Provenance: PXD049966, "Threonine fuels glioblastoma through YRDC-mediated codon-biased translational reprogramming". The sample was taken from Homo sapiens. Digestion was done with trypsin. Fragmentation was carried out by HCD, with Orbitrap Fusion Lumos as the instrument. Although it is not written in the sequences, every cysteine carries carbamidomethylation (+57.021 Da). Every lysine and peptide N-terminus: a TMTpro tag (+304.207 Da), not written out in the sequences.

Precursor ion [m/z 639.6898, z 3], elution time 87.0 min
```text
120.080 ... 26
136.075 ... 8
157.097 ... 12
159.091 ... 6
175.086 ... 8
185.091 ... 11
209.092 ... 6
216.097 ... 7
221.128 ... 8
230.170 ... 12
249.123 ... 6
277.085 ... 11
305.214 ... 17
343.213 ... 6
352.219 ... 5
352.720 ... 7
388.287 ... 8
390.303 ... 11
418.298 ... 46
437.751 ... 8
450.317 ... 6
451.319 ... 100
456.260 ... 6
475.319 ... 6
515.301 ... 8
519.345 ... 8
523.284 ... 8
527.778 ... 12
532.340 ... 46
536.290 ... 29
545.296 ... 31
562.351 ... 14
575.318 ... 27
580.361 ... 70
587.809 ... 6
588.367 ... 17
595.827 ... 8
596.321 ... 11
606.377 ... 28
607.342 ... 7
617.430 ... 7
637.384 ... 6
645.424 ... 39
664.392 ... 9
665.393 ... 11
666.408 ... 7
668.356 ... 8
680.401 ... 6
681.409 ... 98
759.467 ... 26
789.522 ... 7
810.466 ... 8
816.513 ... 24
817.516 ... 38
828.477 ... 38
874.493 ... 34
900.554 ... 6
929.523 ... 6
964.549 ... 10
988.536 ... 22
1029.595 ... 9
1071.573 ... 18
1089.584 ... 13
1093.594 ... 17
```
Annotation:
m/z 451.319: y1 +K
m/z 580.361: y2 +E
m/z 681.409: y3 +T
m/z 828.477: y4 +F
m/z 929.523: y5 +T
m/z 418.298: b1 +I
m/z 532.340: b2 +N
m/z 645.424: b3 +L
m/z 759.467: b4 +N
m/z 874.493: b5 +D
m/z 988.536: b6 +N
m/z 1089.584: b7 +T
m/z 562.351: y2-H2O
m/z 810.466: y4-H2O
m/z 456.260: y5-H2O 2+
m/z 1071.573: b7-H2O
m/z 390.303: a1
m/z 617.430: a3
m/z 216.097: internal NT
m/z 221.128: internal TF-CO
m/z 249.123: internal TF
m/z 120.080: immonium F
m/z 305.214: tag ion
Top candidate: INLNDNTFTEK
Reliability: 0.99
Modified residues: only the fixed ones
Elemental formula: C72[13C]14H139N17[15N]4O27
Matched intensity: 59%
Bond coverage: 10 of 10
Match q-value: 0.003
Source protein: Ran GTPase-activating protein 1 (RANGAP1, P46060)
Neutral mass: 1916.048 Da
Peptide ends: one end was not made by the enzyme